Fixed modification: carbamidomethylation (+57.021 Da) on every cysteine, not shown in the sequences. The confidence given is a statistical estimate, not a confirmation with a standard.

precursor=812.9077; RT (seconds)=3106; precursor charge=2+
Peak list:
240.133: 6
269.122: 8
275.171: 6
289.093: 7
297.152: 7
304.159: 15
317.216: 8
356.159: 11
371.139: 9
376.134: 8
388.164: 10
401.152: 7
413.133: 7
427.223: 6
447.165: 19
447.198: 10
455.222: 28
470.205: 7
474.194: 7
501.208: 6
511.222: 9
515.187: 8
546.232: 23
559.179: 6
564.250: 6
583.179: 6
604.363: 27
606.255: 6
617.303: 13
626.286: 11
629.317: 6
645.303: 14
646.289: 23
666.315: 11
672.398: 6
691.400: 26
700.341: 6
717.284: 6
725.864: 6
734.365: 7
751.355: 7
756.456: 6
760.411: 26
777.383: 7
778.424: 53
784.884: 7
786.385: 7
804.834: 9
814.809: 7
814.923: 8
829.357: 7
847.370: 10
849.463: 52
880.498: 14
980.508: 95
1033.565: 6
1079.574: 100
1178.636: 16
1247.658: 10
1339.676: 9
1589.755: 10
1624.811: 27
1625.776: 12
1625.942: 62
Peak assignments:
317.216: y3+
604.363: y6+
691.400: y7+
778.424: y8+
849.463: y9+
980.508: y10+
1079.574: y11+
1178.636: y12+
777.383: y15++
447.165: b4+
546.232: b5+
645.303: b6+
847.370: b8+
760.411: y8-H2O+
269.122: b3-H2O+
829.357: b8-H2O+
617.303: a6+
289.093: int QC
388.164: int QCV
Top hit: ASQCVVMASSSSILGK
Certainty: confident, 99%
PTMs: only the fixed ones | Calculated mass: 1623.7960 Da | Error: +3.0 ppm | Bond coverage: 9 of 15 | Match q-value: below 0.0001

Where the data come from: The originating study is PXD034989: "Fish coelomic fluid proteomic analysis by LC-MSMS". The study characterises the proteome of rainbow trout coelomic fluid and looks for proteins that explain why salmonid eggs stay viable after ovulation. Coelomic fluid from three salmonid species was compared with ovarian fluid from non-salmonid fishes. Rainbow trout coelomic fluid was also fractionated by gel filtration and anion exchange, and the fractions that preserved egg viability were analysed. Proteolysis: trypsin. Tandem mass spectra were obtained on timsTOF Pro.